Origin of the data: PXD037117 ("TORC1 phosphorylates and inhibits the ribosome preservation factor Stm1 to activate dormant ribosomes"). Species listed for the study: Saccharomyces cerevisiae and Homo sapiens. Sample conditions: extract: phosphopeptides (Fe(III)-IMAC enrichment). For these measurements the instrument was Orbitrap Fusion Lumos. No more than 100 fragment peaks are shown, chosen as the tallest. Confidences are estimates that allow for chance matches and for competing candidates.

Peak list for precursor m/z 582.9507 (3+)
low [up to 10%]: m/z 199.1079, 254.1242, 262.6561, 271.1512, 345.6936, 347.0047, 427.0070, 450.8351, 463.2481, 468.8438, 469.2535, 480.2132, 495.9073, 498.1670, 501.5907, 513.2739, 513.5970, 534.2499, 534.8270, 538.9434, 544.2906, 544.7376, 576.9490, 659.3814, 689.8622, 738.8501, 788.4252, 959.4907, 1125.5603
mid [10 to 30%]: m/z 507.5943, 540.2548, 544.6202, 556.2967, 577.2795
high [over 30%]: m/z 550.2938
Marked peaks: none made
Proposed peptide: no confident match
Observed mass: 1745.830 Da